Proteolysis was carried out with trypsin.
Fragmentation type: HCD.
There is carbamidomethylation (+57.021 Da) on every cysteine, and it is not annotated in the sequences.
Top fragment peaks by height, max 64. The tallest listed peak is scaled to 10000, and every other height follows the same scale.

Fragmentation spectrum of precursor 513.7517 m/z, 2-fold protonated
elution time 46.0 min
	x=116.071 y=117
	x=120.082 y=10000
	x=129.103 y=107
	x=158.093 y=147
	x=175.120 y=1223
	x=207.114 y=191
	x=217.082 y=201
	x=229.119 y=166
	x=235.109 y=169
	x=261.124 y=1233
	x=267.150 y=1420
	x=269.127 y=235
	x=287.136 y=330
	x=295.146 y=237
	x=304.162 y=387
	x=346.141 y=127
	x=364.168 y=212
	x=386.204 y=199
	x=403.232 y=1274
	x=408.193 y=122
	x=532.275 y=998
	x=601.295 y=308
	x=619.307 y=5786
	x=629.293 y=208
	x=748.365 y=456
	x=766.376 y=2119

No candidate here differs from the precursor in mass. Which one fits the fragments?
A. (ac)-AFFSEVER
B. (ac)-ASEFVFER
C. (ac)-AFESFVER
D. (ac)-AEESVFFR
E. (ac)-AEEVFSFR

A

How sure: 99%
Interpreted peaks:
* 120.082 = immonium F
* 158.093 = y1-NH3
* 175.120 = y1
* 207.114 = int. FS-CO
* 217.082 = int. SE
* 229.119 = int. EV
* 235.109 = int. FS
* 261.124 = b2
* 267.150 = int. FF-CO
* 287.136 = y2-NH3
* 295.146 = int. FF
* 304.162 = y2
* 386.204 = y3-NH3
* 403.232 = y3
* 408.193 = b3
* 532.275 = y4
* 601.295 = y5-H2O
* 619.307 = y5
* 748.365 = y6-H2O
* 766.376 = y6